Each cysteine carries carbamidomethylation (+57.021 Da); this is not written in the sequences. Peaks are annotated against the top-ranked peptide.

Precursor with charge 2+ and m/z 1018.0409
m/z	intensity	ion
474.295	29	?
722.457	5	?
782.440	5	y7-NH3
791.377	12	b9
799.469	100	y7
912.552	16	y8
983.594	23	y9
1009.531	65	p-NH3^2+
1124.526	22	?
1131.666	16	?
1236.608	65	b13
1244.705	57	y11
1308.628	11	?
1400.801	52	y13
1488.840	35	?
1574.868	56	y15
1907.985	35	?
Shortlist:
#1 KGSGMSSGVNFAIPIDTVVR [90%]
Modifications: none; Molecular formula: C88H147N25O28S; Intensity explained: 75%; Cleavages seen: 6 of 19; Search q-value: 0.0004; Observed mass: 2034.067 Da

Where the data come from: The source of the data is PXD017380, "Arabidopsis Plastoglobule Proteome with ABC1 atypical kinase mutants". Sample: Arabidopsis thaliana. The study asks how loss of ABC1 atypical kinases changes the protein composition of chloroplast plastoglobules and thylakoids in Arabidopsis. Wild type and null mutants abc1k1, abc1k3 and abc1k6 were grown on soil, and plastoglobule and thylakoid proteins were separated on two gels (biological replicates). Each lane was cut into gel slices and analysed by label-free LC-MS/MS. Sample details: strain: Col-0; time: 2.5 weeks growth; medium: soil, 16 hour photoperiod. Protein digestion was performed with trypsin. Analysis was carried out on Q Exactive.